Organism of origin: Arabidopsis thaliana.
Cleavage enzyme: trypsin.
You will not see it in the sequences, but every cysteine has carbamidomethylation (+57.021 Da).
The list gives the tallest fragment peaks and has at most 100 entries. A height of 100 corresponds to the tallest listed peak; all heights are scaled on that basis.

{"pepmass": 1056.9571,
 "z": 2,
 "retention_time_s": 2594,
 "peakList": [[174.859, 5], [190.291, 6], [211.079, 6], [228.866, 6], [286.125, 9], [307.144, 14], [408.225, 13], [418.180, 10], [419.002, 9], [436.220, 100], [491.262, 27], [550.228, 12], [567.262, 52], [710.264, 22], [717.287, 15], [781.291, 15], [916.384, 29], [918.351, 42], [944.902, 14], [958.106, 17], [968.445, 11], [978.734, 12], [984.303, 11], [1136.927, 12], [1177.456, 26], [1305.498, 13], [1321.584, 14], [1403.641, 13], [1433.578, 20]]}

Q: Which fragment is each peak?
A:
307.144,y2 +CK
550.228,y4 +NE
710.264,y5 +C
781.291,y6 +A
918.351,y7 +H
1177.456,y9 +MQ
1305.498,y10 +Q
1433.578,y11 +Q
717.287,y11^2+
916.384,y15^2+
944.902,y16^2+ +G
436.220,b5
567.262,b6 +M
1403.641,b13
418.180,y3-H2O
408.225,a5

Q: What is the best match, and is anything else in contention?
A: (-17.03)-QLGPGMIQQMQHACNECK
Reliability: 99%
Runners-up: nothing close

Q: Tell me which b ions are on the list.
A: b5, b6 and b13.

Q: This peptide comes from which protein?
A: Chaperone protein dnaJ 3 (ATJ3, Q94AW8), residues 178 to 195; number of other genes with the same peptide: 2.